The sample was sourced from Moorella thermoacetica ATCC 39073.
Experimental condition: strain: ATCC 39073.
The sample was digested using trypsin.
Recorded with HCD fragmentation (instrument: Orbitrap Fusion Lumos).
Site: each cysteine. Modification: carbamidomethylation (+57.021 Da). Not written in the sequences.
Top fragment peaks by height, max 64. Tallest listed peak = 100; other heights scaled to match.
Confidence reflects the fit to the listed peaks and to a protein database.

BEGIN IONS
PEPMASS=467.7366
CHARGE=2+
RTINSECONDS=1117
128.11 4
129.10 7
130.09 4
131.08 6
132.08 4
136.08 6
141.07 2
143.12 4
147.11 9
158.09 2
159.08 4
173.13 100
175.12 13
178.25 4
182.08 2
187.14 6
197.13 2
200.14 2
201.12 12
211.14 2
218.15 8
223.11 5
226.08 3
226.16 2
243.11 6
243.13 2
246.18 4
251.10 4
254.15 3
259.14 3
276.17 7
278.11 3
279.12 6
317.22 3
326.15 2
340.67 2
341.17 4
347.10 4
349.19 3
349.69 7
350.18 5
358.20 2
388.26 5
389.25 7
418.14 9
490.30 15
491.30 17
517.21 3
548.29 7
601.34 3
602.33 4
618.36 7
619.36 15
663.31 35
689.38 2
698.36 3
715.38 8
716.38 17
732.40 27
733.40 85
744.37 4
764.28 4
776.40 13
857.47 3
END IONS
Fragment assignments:
y(1) +K	147.11
y(2) +V	246.18
y(3) +A	317.22
y(4) +A	388.26
y(5) +C	548.29
y(6) +N[+0.9840]	663.31
y(7) +L	776.40
b(2) +GT	159.08
y(1)-18	129.10
y(1)-17	130.09
b(2)-18	141.07
b(3)-18	254.15
a(2)	131.08
Matches: {"GTLN[+0.9840]CAAVK": 0.99}
Calculated mass: 933.4590 Da
Precursor mass error: -0.3 ppm
Explained intensity: 18%
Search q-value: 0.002
Measured neutral mass: 933.459 Da
Residues the ladder does not order: G1-T2